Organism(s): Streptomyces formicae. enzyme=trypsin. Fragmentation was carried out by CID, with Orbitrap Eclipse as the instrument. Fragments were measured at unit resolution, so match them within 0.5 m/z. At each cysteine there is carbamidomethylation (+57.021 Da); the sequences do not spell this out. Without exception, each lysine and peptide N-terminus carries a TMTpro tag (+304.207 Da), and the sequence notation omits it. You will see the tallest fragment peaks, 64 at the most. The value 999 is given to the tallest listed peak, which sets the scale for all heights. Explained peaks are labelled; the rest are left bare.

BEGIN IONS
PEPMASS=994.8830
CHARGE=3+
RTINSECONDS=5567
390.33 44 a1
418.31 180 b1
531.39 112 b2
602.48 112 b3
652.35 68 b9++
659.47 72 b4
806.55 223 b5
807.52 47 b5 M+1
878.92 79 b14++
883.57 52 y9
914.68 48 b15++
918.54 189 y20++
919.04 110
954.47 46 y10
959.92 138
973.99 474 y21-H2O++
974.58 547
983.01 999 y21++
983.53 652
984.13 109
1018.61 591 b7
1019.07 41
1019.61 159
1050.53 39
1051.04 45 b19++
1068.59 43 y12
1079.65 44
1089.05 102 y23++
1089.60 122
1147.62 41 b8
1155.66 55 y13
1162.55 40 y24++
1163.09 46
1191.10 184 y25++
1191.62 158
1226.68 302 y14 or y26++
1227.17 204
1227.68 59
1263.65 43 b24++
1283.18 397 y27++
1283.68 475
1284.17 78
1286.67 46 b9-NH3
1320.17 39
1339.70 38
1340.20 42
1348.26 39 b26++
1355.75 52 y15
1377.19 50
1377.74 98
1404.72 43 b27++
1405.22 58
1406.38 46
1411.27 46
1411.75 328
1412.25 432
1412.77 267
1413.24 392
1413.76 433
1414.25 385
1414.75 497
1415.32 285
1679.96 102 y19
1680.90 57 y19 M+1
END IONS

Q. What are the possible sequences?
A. ILAGFPDERPGAVEASGGAGPASLIGLR, 99%